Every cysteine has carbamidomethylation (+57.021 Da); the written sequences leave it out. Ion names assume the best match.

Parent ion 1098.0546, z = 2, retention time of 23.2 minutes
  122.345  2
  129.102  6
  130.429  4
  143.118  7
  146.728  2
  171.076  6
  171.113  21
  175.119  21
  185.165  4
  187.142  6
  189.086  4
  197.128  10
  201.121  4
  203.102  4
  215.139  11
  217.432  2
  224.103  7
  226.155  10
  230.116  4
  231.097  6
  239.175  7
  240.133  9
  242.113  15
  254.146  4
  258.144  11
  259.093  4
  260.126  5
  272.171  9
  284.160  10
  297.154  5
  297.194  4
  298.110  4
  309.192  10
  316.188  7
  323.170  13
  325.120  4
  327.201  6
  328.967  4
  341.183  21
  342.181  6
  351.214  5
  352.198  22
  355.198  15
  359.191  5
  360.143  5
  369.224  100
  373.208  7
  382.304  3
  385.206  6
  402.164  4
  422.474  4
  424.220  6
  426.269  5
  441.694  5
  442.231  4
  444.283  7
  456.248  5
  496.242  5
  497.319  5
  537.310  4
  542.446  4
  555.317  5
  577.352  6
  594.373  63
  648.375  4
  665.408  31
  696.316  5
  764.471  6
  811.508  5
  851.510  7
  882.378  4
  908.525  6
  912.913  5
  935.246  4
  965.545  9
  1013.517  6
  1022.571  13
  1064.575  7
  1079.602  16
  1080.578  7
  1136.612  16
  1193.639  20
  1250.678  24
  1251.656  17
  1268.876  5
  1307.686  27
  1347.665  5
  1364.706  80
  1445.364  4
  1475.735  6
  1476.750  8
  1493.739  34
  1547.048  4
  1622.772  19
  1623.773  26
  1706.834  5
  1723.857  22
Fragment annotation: [(369.224, "y3"), (1364.706, "y17"), (594.373, "y5"), (1493.739, "y18"), (665.408, "y6"), (1307.686, "y16"), (1623.773, "y19 isotope"), (1250.678, "y15"), (1723.857, "y20"), (352.198, "y3-NH3"), (171.113, "b2"), (175.119, "y1"), (341.183, "b4-H2O"), (1193.639, "y14"), (1622.772, "y19"), (1079.602, "y12"), (1136.612, "y13"), (355.198, "internal SVAP"), (1022.571, "y11"), (258.144, "b3"), (215.139, "internal TL"), (197.128, "internal TL-H2O"), (226.155, "internal PK"), (272.171, "y2"), (965.545, "y10"), (240.133, "b3-H2O"), (1476.750, "y18-H2O isotope"), (373.208, "internal ASTL"), (316.188, "internal TLT"), (143.118, "a2"), (851.510, "y8"), (231.097, "internal TE"), (908.525, "y9"), (171.076, "internal ST-H2O"), (577.352, "y5-NH3"), (764.471, "y7"), (1475.735, "y18-H2O"), (187.142, "internal TL-CO"), (497.319, "y4"), (351.214, "y3-H2O"), (555.317, "b6-H2O"), (1706.834, "y20-NH3"), (359.191, "b4"), (1347.665, "y17-NH3"), (259.093, "internal EE"), (648.375, "y6-NH3"), (189.086, "internal ST"), (297.194, "internal APK"), (203.102, "internal TE-CO")]
Leading candidate: VASTLTEEGGGGGGGGGSVAPKPPR (0.99)
Modifications: none
Molecular formula: C91H151N29O34
Monoisotopic mass: 2194.0978 Da
Intensity explained: 74%
Bond coverage: 23 of 24

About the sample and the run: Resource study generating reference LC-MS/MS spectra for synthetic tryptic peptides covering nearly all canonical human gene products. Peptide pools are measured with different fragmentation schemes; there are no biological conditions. Sample conditions: run type: standard. Method used for fragmentation: HCD. The sample consists of synthetic peptides.